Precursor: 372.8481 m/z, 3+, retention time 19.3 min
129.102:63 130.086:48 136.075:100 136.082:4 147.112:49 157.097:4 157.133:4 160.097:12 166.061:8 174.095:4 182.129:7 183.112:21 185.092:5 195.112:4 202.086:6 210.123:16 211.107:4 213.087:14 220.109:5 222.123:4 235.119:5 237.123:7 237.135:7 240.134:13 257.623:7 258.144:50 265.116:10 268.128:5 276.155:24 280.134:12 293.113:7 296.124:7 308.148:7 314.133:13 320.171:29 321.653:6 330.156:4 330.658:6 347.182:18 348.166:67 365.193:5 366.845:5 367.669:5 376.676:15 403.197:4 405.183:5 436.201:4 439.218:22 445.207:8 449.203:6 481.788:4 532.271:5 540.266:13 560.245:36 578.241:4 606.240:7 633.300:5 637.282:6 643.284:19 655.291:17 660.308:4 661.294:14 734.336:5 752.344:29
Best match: QVHPDTYEK (99%)
Modifications: none | Molecular formula: C49H73N13O17 | Mass error: -2.0 ppm | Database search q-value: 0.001 | From protein: Uncharacterized protein (AXG93_537s1040, A0A176WE81) | Location: 216-224 | Order taken from the database: Q1-V2
Assigned peaks:
- Y immonium, 136.075
- b3-NH3, 348.166
- y1-H2O, 129.102
- y2-H2O, 258.144
- y1, 147.112
- y1-NH3, 130.086
- b5-NH3, 560.245
- y6, 752.344
- y2, 276.155
- y3, 439.218
- b3-H2O, 347.182
- y5, 655.291
- b2-H2O, 210.123
- y6(2+), 376.676
- b6-NH3, 661.294
- PD internal, 213.087
- PDT internal, 314.133
- y4, 540.266
- b5-H2O(2+), 280.134
- TY internal, 265.116
- y7(2+), 445.207
- PDTYE internal, 606.240
- PDT-H2O internal, 296.124
- TY-CO internal, 237.123
- VH internal, 237.135
- YE internal, 293.113
- y5-H2O, 637.282
- b6-H2O(2+), 330.658
- HP internal, 235.119
- PD-CO internal, 185.092
- y6-H2O, 734.336
- y6-H2O(2+), 367.669
- b3, 365.193
- precursor-H2O(3+), 366.845
- b6-H2O, 660.308
- y7-H2O(2+), 436.201
- b3-H2O(2+), 174.095
- b2-NH3, 211.107

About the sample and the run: The sample originates from Marchantia polymorpha. Enzyme used for proteolysis: trypsin. Acquisition: HCD on Orbitrap Exploris 480.